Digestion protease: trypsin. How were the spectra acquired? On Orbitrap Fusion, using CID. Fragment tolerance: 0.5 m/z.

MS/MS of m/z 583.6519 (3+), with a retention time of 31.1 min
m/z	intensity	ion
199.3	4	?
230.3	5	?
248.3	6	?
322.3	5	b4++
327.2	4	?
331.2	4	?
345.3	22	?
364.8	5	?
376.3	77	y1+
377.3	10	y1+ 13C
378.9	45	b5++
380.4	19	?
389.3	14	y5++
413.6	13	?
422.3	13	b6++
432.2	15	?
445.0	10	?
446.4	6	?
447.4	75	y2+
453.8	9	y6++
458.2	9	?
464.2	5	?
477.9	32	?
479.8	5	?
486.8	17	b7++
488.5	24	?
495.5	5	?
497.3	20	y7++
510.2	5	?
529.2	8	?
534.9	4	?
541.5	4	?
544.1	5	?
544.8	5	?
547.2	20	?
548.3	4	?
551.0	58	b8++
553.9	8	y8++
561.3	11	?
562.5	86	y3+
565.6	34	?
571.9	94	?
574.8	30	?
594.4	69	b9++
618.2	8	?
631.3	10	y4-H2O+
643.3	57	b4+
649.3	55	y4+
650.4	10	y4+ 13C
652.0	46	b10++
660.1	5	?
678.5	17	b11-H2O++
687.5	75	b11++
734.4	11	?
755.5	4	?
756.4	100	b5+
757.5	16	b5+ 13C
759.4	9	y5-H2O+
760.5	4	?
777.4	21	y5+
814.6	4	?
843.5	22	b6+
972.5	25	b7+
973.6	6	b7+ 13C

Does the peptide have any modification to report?
Affirmative: a TMT 6/10/11-plex tag on the N-terminus, acetylation on K4 and a TMT 6/10/11-plex tag on K12.

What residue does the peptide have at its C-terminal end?
K, that is, lysine.

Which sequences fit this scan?
#1 [+229.1629]-ADGK[+42.0106]ISEQSDAK[+229.1629] 0.99